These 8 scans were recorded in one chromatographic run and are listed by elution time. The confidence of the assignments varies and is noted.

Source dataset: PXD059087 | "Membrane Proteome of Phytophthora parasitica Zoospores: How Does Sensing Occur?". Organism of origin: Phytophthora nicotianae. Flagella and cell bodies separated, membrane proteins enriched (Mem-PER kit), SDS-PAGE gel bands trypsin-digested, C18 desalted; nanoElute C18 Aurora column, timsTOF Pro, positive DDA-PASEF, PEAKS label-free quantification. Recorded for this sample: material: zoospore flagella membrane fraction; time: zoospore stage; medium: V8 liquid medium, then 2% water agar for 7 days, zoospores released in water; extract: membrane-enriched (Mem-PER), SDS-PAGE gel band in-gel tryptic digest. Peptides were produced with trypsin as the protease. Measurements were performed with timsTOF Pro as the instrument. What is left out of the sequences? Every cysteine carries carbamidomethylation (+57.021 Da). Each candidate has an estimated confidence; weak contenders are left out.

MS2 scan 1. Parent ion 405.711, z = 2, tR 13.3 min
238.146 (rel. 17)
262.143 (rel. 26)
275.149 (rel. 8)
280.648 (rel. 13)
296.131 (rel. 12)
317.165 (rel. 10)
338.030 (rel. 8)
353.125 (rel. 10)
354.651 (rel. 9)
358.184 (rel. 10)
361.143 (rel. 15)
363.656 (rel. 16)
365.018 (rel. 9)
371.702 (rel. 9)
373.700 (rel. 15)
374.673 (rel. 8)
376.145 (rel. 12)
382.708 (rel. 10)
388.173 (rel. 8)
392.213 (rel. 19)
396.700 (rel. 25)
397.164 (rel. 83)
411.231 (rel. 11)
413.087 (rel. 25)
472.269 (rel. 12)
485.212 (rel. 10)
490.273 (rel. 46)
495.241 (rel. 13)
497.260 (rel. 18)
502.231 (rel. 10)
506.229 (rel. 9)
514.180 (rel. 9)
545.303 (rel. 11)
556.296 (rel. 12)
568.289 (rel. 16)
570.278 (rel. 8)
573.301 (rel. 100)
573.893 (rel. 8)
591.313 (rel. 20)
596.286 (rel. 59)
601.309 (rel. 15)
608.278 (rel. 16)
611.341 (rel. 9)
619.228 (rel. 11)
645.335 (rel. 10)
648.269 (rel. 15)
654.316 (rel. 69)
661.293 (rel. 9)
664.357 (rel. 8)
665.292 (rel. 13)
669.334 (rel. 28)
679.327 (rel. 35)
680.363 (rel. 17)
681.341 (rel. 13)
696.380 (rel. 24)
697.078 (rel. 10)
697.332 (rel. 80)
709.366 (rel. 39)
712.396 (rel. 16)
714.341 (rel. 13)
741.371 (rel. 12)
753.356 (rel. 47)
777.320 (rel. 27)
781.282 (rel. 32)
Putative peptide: not identified

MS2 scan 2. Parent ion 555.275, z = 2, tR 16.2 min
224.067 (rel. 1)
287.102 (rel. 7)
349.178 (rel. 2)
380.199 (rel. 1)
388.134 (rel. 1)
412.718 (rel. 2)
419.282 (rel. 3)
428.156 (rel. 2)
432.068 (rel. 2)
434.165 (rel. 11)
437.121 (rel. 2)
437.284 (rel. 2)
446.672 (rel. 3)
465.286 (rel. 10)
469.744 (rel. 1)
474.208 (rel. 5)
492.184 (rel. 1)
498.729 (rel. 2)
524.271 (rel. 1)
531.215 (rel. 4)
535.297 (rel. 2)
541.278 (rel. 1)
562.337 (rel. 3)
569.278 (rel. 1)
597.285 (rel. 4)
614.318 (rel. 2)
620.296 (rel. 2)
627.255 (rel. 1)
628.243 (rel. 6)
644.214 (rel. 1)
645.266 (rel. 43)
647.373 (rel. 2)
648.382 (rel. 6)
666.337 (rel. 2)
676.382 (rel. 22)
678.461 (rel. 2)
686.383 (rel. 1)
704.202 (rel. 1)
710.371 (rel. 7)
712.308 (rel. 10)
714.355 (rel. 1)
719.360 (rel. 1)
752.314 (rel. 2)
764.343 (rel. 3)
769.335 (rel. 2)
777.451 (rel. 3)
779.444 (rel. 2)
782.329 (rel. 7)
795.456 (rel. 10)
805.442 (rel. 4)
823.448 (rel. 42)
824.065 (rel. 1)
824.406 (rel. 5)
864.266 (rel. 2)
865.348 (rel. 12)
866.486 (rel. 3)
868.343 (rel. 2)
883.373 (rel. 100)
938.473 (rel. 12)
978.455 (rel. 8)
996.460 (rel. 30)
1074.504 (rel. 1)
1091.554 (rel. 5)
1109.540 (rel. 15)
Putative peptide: not identified

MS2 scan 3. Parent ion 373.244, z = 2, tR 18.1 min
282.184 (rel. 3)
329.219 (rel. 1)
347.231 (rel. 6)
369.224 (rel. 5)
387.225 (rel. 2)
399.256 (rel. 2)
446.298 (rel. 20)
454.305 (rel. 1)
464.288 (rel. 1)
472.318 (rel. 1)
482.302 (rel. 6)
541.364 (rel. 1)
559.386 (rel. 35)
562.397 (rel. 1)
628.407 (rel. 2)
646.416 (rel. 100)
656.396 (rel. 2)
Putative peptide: VSIVSIK
ID confidence: fairly high, 90%
Peak labels:
282.184 (rel. 3) <b3-H2O>
329.219 (rel. 1) <y3-H2O>
347.231 (rel. 6) <y3>
369.224 (rel. 5) <?>
387.225 (rel. 2) <SIVS internal>
399.256 (rel. 2) <b4>
446.298 (rel. 20) <y4>
454.305 (rel. 1) <?>
464.288 (rel. 1) <?>
472.318 (rel. 1) <?>
482.302 (rel. 6) <?>
541.364 (rel. 1) <y5-H2O>
559.386 (rel. 35) <y5>
562.397 (rel. 1) <?>
628.407 (rel. 2) <y6-H2O>
646.416 (rel. 100) <y6>
656.396 (rel. 2) <?>

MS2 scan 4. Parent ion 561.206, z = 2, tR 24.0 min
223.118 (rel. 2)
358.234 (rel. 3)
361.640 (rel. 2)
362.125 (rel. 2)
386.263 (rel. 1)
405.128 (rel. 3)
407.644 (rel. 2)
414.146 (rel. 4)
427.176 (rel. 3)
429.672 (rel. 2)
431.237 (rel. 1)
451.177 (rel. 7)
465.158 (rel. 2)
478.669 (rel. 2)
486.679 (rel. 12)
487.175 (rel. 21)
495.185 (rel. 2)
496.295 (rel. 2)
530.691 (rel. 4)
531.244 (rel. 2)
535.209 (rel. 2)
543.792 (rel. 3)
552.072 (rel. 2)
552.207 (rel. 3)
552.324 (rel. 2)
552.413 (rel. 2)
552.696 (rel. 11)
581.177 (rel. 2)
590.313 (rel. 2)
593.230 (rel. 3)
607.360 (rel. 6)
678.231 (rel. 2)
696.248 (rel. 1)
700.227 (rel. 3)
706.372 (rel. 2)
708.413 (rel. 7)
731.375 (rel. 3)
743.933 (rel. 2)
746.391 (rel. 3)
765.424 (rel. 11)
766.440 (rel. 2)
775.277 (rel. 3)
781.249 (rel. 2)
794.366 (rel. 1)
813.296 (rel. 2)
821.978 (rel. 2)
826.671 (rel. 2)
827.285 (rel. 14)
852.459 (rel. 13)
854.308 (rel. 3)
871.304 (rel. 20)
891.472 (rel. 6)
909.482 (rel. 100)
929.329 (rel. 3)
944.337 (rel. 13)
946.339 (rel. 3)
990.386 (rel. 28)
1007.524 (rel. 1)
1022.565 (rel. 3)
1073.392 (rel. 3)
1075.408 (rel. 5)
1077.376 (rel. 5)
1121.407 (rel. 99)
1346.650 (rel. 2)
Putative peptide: unassigned
Several fragments fit a peptide of similar m/z: VIGSGTFSVVR/2 at m/z 561.32, with 607.36 y5, 765.42 y7, 852.46 y8, 909.48 y9, 1022.57 y10

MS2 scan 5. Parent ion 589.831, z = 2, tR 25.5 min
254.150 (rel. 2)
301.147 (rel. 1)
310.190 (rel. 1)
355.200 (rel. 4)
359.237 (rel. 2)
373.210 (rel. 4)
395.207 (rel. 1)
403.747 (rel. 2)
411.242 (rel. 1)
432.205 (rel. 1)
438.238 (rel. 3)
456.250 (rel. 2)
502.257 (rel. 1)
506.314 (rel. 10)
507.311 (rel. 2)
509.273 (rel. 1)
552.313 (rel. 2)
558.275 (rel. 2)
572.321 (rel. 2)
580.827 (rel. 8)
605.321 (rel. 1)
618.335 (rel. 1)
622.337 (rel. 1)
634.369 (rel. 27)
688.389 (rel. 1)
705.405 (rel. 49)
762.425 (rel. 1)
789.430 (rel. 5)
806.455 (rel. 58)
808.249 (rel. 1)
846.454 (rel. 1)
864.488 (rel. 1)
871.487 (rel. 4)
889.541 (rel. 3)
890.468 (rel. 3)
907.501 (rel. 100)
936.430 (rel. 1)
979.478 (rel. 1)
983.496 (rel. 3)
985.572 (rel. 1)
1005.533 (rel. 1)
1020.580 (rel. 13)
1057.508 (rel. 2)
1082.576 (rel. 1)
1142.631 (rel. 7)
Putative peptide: no reliable match

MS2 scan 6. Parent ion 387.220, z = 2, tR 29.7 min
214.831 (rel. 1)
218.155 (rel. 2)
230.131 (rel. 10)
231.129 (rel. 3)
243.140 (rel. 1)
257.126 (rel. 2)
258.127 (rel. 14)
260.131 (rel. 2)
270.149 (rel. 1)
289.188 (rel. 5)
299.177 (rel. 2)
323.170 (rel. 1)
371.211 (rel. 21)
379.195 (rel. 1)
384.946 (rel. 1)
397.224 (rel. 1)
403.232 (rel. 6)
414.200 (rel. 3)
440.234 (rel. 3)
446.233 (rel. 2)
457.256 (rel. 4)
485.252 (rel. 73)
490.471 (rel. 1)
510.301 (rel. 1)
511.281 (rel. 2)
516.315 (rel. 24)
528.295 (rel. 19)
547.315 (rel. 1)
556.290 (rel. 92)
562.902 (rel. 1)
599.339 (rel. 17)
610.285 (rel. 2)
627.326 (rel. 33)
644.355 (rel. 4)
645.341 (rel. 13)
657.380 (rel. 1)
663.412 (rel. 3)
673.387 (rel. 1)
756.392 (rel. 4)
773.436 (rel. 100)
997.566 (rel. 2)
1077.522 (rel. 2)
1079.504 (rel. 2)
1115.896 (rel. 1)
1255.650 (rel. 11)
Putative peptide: not identified

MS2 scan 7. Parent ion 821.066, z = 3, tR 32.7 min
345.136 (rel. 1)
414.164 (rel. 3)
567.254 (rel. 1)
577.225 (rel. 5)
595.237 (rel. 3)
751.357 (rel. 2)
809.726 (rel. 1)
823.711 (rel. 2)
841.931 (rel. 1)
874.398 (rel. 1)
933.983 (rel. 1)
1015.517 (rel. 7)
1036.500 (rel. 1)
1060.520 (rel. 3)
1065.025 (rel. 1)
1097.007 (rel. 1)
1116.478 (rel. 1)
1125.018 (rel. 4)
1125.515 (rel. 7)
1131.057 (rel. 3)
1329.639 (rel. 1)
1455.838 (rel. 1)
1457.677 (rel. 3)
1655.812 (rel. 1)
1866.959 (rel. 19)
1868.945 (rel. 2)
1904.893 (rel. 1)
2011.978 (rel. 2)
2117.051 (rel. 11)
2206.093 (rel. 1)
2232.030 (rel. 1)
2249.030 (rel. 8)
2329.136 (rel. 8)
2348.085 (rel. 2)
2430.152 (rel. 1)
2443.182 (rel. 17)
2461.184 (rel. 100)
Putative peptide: not identified

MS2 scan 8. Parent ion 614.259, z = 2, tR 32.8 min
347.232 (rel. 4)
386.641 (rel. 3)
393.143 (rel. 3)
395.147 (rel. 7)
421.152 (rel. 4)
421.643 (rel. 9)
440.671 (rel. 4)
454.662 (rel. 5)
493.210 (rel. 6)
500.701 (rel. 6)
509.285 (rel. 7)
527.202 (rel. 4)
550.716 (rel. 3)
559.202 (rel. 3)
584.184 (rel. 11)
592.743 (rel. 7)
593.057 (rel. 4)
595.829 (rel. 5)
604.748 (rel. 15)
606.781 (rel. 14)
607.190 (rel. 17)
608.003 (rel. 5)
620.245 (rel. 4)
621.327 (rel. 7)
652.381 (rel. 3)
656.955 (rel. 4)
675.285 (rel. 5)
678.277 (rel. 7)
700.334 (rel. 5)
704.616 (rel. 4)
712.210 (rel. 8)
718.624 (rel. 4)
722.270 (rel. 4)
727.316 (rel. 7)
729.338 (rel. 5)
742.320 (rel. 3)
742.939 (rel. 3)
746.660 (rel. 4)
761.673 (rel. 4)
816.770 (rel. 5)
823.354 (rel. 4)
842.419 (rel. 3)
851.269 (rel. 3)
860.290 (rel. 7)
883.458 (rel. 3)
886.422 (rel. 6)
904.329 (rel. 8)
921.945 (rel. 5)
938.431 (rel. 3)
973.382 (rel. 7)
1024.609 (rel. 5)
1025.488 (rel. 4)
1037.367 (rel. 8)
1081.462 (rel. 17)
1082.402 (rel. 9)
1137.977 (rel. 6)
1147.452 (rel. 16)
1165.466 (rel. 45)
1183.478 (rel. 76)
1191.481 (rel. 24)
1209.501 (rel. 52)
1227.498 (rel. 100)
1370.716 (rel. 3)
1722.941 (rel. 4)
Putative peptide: unassigned